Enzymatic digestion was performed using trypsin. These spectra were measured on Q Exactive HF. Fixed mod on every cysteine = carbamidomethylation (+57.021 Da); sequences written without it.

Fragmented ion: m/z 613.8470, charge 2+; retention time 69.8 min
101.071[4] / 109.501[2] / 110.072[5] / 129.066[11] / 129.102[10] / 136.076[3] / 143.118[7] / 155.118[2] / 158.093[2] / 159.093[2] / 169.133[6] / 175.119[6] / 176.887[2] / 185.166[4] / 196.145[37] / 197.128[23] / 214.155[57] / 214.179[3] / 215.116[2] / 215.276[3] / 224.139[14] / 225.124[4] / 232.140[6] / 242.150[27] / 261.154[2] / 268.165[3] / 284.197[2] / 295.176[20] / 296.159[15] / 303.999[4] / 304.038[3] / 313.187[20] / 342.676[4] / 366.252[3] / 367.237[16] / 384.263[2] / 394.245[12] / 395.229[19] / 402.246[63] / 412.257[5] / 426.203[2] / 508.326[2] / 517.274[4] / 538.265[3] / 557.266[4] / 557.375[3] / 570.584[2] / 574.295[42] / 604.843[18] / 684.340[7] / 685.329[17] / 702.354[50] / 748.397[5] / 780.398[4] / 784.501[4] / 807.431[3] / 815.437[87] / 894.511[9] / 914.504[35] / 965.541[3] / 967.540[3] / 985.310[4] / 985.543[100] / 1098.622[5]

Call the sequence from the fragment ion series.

Charge 2+ and m/z 613.8470 put the neutral mass of the precursor at 1225.679 Da.

The y-ion series, read from the C-terminus, with a start of 19.018 (water plus a proton):
y1 175.119: +156.101 = R
y2 232.140: +57.021 = G
y4 402.246: +170.106 = a gap (could be A + V, or G + L/I, in either order)
y5 517.274: +115.028 = D
y6 574.295: +57.021 = G
y7 702.354: +128.059 = Q
y8 815.437: +113.083 = L/I
y9 914.504: +99.067 = V
y10 985.543: +71.039 = A
y11 1098.622: +113.079 = L/I
Gap from the last y ion to MH+: 128.06 = Q

b ions, from the N-terminus, starting at a proton (1.007):
b2 242.150: +241.143 = a gap (could be L/I + Q, in either order)
b3 313.187: +71.037 = A
b4 412.257: +99.070 = V

These singly charged ions give only part of the sequence: QLAVLQGD<170.106>GR. Mass does not tell L from I, so L stands for either.

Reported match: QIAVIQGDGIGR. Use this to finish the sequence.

170.106: GI, 170.106 by calculation
Its calculated mass is 1225.678 Da, and the precursor gives 1225.679.

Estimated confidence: 99%
Annotation:
* 101.071 = a1
* 158.093 = y1-17
* 175.119 = y1
* 214.155 = a2
* 215.116 = y2-17
* 224.139 = b2-18
* 225.124 = b2-17
* 232.140 = y2
* 242.150 = b2
* 284.197 = int(IAV)
* 295.176 = b3-18
* 296.159 = b3-17
* 313.187 = b3
* 342.676 = y7-18^2
* 384.263 = a4
* 394.245 = b4-18
* 395.229 = b4-17
* 402.246 = y4
* 412.257 = b4
* 517.274 = y5
* 557.266 = y6-17
* 574.295 = y6
* 604.843 = parent-18^2
* 684.340 = y7-18
* 685.329 = y7-17
* 702.354 = y7
* 807.431 = b8-18
* 815.437 = y8
* 914.504 = y9
* 967.540 = y10-18
* 985.543 = y10
* 1098.622 = y11